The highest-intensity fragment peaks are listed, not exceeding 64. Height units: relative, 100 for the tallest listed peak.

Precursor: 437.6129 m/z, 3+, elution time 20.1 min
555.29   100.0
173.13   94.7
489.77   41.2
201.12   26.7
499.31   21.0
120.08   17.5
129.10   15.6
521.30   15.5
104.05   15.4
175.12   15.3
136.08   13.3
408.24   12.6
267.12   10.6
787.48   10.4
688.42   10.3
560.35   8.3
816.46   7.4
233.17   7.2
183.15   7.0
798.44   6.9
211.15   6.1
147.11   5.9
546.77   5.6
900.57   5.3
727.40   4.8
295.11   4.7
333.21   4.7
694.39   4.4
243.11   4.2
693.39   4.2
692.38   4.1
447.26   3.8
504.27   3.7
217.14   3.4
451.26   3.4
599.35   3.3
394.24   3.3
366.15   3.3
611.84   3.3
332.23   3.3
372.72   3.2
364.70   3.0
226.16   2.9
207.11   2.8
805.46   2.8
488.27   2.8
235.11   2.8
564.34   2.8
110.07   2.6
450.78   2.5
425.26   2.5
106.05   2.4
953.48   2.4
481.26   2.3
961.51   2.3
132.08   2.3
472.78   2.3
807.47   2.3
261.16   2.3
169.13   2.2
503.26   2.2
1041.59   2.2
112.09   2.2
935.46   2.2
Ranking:
- TVLPLVQSGKIR (prob. 0.99)
Modified residues: none
Formula: C59H107N17O16
Theoretical neutral mass: 1309.8082 Da
Mass error: +6.6 ppm
Explained intensity: 34%
Bond coverage: 7 of 11
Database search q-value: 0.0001
From protein: Phosphoribosylformylglycinamidine cyclo-ligase (purM, A0A8S0WXI0)
Species: Acididesulfobacillus acetoxydans
Observed mass: 1309.817 Da
Ion assignments: a2 at 173.13 | b2 at 201.12 | y9^2 at 499.31 | y1 at 175.12 | y7 at 787.48 | y6 at 688.42 | y5 at 560.35 | y8 at 900.57 | y9^3 at 333.21 | y7^2 at 394.24 | y8^2 at 450.78 | imm. R-17 at 112.09

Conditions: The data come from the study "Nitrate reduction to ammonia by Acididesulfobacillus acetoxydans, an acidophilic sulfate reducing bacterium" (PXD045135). Sampled organism(s): Acididesulfobacillus acetoxydans. Recorded for this sample: strain: DSM 29876; material: cells; medium: anoxic basal medium with glycerol and yeast extract; time: mid-exponential phase; treatment: sulfate as electron acceptor (20 mM sulfate). enzyme=trypsin. MS/MS on Orbitrap Exploris 480, fragmentation by HCD.